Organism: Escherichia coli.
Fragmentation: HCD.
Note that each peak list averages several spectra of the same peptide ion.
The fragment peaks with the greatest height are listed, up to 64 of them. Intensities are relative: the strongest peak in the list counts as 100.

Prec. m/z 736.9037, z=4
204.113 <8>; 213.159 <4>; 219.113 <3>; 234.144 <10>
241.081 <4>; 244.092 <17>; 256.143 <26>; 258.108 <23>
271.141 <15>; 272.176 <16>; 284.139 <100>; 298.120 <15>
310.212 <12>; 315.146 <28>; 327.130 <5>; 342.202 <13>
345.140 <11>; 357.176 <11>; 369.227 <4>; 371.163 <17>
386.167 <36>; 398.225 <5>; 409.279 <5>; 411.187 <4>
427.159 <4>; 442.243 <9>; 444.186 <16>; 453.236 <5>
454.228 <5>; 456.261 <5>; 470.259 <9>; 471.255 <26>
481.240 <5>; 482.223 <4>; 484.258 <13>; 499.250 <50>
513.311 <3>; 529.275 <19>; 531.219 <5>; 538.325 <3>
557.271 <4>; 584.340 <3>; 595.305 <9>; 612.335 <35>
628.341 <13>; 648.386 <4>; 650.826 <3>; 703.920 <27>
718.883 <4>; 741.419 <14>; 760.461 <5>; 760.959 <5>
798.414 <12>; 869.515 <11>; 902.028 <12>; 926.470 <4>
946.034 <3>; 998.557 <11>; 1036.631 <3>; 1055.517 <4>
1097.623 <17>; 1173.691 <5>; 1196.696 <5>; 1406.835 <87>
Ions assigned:
y2 +SK	234.144
y4 +AH	442.243
y5 +S	529.275
y6 +V	628.341
y7 +L	741.419
y8 +K	869.515
y9 +E	998.557
y10 +V	1097.623
y11 +V	1196.696
y13 +PL	1406.835
y13(2+)	703.920
y14(2+) +I	760.461
y16(2+) +PW	902.028
b3 +AAQ	271.141
b4 +D	386.167
b5 +I	499.250
b6 +I	612.335
b7 +W	798.414
b8 +Q	926.470
b9 +E	1055.517
b5-18	481.240
b5-17	482.223
b6-17	595.305
a5	471.255
a6	584.340
int LV	213.159
int QD	244.092
int PW-28	256.143
int QE	258.108
int PW	284.139
int PLV	310.212
int WQ	315.146
int QES-18	327.130
int DII	342.202
int QES	345.140
int QDI	357.176
int PLVV	409.279
int WQE	444.186
int QDII	470.259
int SPWI	484.258
int WQES	531.219
int PLVVE	538.325
int IWQE	557.271
y14(2+)+i	760.959
Best candidate: AAQDIIWQESPWIPLVVEKLVSAHSK
Reliability: 99%
Alternatives: n/a
Chemical formula: C137H214N34O38 | Calculated mass: 2943.5858 Da | Explained intensity: 86% | Protein's organism: Escherichia coli | Order taken from the database: A1-Q3, P11-W12, P14-L15, A23-H24, S25-K26